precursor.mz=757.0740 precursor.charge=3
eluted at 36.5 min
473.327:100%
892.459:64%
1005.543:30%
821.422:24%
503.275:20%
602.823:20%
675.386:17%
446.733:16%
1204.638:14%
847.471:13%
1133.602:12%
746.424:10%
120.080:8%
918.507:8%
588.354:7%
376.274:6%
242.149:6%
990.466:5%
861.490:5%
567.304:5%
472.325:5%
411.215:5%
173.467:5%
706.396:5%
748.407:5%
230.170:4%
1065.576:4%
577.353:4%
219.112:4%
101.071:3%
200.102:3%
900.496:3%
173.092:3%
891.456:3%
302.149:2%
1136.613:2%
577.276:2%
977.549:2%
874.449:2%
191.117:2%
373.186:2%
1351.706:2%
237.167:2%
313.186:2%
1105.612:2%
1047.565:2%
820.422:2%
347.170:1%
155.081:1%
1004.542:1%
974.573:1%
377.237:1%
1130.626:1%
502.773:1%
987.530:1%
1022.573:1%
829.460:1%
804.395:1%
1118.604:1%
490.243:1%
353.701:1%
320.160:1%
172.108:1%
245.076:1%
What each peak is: [(101.07, "immonium Q"), (120.08, "immonium F"), (155.08, "internal-AT-H2O"), (172.11, "internal-QA-CO"), (173.09, "internal-AT"), (191.12, "internal-AF-CO"), (200.10, "internal-QA"), (219.11, "internal-AF"), (230.17, "whole tag"), (237.17, "y2++"), (242.15, "internal-LQ"), (245.08, "internal-ED"), (302.15, "internal-FAT-H2O"), (313.19, "internal-ALQ"), (320.16, "internal-FAT"), (347.17, "internal-QAF"), (376.27, "y1+"), (377.24, "b1+"), (473.33, "y2+"), (577.35, "b3+"), (588.35, "y3+"), (675.39, "y4+"), (706.40, "b4+"), (746.42, "y5+"), (821.42, "b5+"), (829.46, "y6-H2O+"), (847.47, "y6+"), (874.45, "b6-H2O+"), (892.46, "b6+"), (900.50, "y7-H2O+"), (918.51, "y7+"), (977.55, "a7+"), (987.53, "b7-H2O+"), (1005.54, "b7+"), (1047.57, "y8-H2O+"), (1065.58, "y8+"), (1105.61, "a8+"), (1118.60, "y9-H2O+"), (1133.60, "b8+"), (1136.61, "y9+"), (1204.64, "b9+"), (1351.71, "b10+")]
Putative peptide: [+229.1629]-FSLEDALQAFATASDPK[+229.1629] (prob. 99%)
PTMs: a TMT 6/10/11-plex tag on the N-terminus and a TMT 6/10/11-plex tag on K17; Molecular formula: C97[13C]8H163N21[15N]2O32; Mass error: -1.8 ppm; Cleavages seen: 15 of 16; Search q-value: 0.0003; Taxon: Chaetomium thermophilum; Precursor neutral mass: 2268.200 Da

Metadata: organism=Thermochaetoides thermophila. The sample: strain: CGMCC 3.17990; material: mycelium; medium: CCM medium; time: 3 days growth; temperature: 30, 50 and 55 °C mixed in one TMT set; fraction: 11. Cleaved with trypsin. Spectra were acquired by HCD fragmentation; the instrument was Q Exactive Plus.